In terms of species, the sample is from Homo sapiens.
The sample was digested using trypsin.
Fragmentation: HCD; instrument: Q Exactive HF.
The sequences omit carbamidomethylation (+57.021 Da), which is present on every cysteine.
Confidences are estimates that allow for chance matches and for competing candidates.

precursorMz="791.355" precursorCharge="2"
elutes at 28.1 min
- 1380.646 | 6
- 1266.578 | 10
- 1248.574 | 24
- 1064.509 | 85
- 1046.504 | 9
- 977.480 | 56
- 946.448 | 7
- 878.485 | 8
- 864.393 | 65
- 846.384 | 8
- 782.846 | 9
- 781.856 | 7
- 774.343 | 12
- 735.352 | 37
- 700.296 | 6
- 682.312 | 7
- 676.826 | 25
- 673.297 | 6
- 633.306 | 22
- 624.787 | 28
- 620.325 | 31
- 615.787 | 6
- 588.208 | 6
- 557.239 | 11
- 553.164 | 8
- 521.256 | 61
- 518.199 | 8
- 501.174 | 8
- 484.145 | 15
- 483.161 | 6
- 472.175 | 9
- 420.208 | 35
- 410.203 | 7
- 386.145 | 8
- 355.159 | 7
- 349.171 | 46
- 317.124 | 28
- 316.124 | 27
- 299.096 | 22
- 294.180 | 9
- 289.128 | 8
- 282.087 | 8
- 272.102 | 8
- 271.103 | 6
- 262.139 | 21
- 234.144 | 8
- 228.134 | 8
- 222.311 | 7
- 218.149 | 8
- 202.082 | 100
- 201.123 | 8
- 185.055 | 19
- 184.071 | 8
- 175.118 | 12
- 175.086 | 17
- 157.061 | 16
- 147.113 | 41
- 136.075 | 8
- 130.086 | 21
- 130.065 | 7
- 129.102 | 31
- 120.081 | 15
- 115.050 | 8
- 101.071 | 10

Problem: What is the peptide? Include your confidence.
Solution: SNNW[Oxidation]SLEDVTASDK
How sure: 0.90

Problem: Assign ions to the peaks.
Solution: b2 = 202.082, y10 = 1064.509, y8 = 864.393, y5 = 521.256, y9 = 977.480, y3 = 349.171, y1 = 147.113, y7 = 735.352, y4 = 420.208, y6 = 620.325, y1-H2O = 129.102, y11-H2O++ = 624.787, int. NW[Oxidation] = 317.124, b3 = 316.124, y11-H2O = 1248.574, b3-NH3 = 299.096, y1-NH3 = 130.086, y2 = 262.139, b2-NH3 = 185.055, y11 = 1266.578, y10-H2O = 1046.504, parent-NH3++ = 782.846, b4-NH3 = 501.174, b2-H2O = 184.071, y8-H2O = 846.384, int. SL = 201.123, b4 = 518.199, int. NW[Oxidation]-CO = 289.128, b5-NH3 = 588.208

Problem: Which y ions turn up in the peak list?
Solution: y1, y2, y3, y4, y5, y6, y7, y8, y9, y10 and y11.

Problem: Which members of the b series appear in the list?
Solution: b2, b3 and b4.